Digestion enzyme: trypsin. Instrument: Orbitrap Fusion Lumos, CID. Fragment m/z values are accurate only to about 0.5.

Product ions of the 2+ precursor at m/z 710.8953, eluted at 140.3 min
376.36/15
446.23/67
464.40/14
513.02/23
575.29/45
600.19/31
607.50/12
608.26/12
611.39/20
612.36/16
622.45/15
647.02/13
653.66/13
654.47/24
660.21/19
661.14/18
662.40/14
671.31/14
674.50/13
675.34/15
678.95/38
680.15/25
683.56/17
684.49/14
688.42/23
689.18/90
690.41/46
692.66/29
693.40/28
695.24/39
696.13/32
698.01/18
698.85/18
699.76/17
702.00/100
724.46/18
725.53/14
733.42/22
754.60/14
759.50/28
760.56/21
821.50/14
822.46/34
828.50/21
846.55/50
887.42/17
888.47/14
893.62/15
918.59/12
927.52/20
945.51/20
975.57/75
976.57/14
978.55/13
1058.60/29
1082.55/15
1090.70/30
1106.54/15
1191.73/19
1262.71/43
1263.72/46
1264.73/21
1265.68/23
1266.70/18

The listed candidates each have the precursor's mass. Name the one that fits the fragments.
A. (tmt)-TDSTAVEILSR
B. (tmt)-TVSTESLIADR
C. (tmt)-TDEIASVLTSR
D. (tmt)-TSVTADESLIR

(tmt)-TDEIASVLTSR, option C. Compare the matched b and y ions: 4 for A, 2 for B, 11 for C and 2 for D.

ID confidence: 0.99
Fragment assignments: y(6) = 662.40 | y(7) = 733.42 | y(8) = 846.55 | y(9) = 975.57 | y(10) = 1090.70 | b(2) = 446.23 | b(4) = 688.42 | b(5) = 759.50 | b(7) = 945.51 | b(8) = 1058.60 | b(7)-H2O = 927.52 | b(3) or y(5) = 575.29 | b(6)-H2O or y(8)-H2O = 828.50 | precursor-H2O++ = 702.00 | y(9) iso1 = 976.57